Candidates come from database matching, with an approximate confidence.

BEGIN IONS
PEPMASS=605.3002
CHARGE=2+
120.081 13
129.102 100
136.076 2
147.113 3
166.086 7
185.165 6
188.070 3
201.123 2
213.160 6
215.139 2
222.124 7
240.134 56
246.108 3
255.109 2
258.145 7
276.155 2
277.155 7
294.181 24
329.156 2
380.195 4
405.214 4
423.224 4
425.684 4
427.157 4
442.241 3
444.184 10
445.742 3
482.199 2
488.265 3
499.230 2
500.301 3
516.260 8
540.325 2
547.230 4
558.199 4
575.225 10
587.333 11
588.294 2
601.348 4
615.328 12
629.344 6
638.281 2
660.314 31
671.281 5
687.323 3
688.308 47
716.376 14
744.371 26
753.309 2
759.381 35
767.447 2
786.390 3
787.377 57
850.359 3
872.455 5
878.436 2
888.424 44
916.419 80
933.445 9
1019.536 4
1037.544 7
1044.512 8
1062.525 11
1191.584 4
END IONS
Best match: GDDRMLVEKF
Reliability: 0.99
Lower-ranked matches: none close
Chemical formula: C52H84N14O17S
Precursor mass error: -0.1 ppm
Bonds covered: 7 of 9
Source protein: Propionyl-CoA carboxylase alpha chain, mitochondrial (pcca-1, Q19842)
Protein positions: 240-249
Protein's organism: Caenorhabditis elegans
Residues the ladder does not order: G1-D2, D3-R4
What each peak is: Imm-F = 120.08 | y1 = 166.09 | y2-NH3 = 277.16 | y2 = 294.18 | y3-H2O = 405.21 | y3 = 423.22 | b4-NH3 = 427.16 | b4 = 444.18 | internal RMLV = 500.30 | internal DRML = 516.26 | a5 = 547.23 | b5-NH3 = 558.20 | b5 = 575.23 | a6 = 660.31 | b6-NH3 = 671.28 | b6 = 688.31 | a7 = 759.38 | b7 = 787.38 | a8 = 888.42 | b8 = 916.42 | y8-H2O = 1019.54 | y8 = 1037.54 | b9 = 1044.51

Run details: The analysed material came from Caenorhabditis elegans. Meiotic nuclei isolated from young adults; anti-HA immunoprecipitation of SYP-4::HA, SDS-PAGE, in-gel trypsin or chymotrypsin digestion; nanoLC C18 (HSS T3) coupled to Orbitrap Fusion Lumos, positive mode, data-dependent MS/MS; Mascot search with phospho (STY). Sample details: strain: syp-4::ha(ie29); gfp::cosa-1(meIs8); genotype: HA-tagged SYP-4, GFP-tagged COSA-1; material: meiotic nuclei from germline; time: young adult (48 hours after L1); medium: peptone-enriched nematode growth medium with E. coli OP50; treatment: bait: anti-HA antibody (SYP-4::HA); extract: anti-HA immunoprecipitation, in-gel digestion. Digestion enzyme: chymotrypsin.